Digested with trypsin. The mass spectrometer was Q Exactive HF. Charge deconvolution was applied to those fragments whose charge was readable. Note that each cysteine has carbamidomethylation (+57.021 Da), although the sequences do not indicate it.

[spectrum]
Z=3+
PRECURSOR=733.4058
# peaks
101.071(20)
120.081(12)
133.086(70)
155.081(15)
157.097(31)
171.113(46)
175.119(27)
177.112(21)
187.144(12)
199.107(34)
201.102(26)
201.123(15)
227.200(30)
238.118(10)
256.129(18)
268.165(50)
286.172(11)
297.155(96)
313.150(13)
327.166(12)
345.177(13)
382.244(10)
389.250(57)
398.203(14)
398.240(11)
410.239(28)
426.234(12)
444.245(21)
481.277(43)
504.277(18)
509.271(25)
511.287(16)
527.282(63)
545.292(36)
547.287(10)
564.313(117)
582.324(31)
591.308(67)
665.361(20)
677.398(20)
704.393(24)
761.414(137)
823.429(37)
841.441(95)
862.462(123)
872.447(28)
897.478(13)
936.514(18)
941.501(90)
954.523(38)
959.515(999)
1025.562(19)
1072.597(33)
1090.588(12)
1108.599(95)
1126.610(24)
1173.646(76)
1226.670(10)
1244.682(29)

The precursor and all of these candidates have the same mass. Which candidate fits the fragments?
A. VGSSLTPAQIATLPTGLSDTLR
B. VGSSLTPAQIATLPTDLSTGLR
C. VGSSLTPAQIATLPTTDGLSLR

Selected: A, VGSSLTPAQIATLPTGLSDTLR.

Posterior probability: 99%
Labelled peaks: [(101.071, "Imm-Q"), (157.097, "b2"), (171.113, "int. GL"), (175.119, "y1"), (199.107, "int. TP"), (201.123, "int. SL"), (238.118, "int. PTG-18"), (256.129, "int. PTG"), (297.155, "int. PAQ"), (313.150, "b4-18"), (345.177, "int. GSSL"), (389.250, "y3"), (398.203, "int. TPAQ"), (410.239, "int. PAQI"), (426.234, "b5-18"), (444.245, "b5"), (481.277, "int. PAQIA"), (504.277, "y4"), (527.282, "b6-18"), (545.292, "b6"), (582.324, "int. PAQIAT"), (591.308, "y5"), (704.393, "y6"), (761.414, "y7"), (823.429, "b9-18"), (841.441, "b9"), (862.462, "y8"), (936.514, "b10-18"), (941.501, "y9-18"), (954.523, "b10"), (959.515, "y9"), (1025.562, "b11"), (1072.597, "y10"), (1108.599, "b12-18"), (1126.610, "b12"), (1173.646, "y11"), (1226.670, "y12-18"), (1244.682, "y12")]